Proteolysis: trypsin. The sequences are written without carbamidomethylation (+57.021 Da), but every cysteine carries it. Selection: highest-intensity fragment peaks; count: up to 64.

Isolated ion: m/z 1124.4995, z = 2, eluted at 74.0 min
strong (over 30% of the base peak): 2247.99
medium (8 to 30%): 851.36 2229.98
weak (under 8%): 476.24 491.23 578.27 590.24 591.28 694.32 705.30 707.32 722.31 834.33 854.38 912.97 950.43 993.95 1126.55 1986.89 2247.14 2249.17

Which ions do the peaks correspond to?
578.27 y5 | 707.32 y6 +E | 854.38 y7 +F | 1986.89 y17 | 993.95 y17(2+) | 476.24 b4 | 591.28 b5 +D | 722.31 b6 +M | 851.36 b7 +E | 950.43 b8 +V | 705.30 b6-NH3 | 834.33 b7-NH3 | 694.32 a6 | 2247.99 p

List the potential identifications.
FNLTDMEVTDEVFESEQSK (prob. 99%)

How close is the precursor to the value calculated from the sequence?
Computed m/z 1124.5017, giving -2.0 ppm error.

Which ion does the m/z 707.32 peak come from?
What appears at m/z 707.32 is y6, namely the last 6 residues (ESEQSK), charge 1+.